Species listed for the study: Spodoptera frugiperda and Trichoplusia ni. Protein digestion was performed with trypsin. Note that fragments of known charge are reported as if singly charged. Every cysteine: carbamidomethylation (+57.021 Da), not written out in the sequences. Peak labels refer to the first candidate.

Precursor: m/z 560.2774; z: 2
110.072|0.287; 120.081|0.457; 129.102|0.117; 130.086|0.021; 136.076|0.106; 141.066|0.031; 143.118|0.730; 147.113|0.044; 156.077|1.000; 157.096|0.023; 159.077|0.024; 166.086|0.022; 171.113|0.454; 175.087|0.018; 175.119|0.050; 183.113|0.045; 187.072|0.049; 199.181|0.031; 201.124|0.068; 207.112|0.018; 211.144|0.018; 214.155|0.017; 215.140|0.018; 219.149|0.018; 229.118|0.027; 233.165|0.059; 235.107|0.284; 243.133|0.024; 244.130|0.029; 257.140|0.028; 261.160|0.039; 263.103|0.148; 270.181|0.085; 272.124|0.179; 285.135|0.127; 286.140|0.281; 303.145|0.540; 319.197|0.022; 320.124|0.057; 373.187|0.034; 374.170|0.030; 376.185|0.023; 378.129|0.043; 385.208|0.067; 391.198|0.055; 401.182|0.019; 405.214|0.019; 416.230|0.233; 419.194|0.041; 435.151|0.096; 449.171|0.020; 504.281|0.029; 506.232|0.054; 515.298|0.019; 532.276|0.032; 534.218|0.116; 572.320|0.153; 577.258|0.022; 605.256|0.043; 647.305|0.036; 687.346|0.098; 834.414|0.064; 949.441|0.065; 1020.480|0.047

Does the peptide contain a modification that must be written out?
No modification to report.

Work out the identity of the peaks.
156.08	y1
303.15	y2
416.23	y3
515.30	y4
572.32	y5
687.35	y6
834.41	y7
949.44	y8
1020.48	y9
171.11	b2
286.14	b3
605.26	b6
285.14	y2-H2O
143.12	a2
577.26	a6
129.10	int GV-CO
157.10	int GV
159.08	int AD-CO
187.07	int AD
233.17	int LF-CO
235.11	int DF-CO
261.16	int LF
263.10	int DF
270.18	int GVL
272.12	int DGV
320.12	int FDG
378.13	int DFD
385.21	int DGVL
419.19	int FDGV
435.15	int DFDG
110.07	imm. H
120.08	imm. F

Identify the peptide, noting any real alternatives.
{"VADFDGVLFH": "almost certain, 99%"}

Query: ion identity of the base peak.
The peak at m/z 156.077 comes from y1, that is, the last residue (H), charge 1+.

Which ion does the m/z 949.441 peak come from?
You are looking at y8 at m/z 949.441, which corresponds to the last 8 residues (DFDGVLFH), charge 1+.

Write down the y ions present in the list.
y1, y2, y3, y4, y5, y6, y7, y8 and y9.

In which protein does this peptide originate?
Arp2/3 complex 34 kDa subunit (SFRICE_000980, A0A2H1WTD6, Spodoptera frugiperda), residues 35 to 44; the same sequence is also encoded elsewhere (other genes: 3).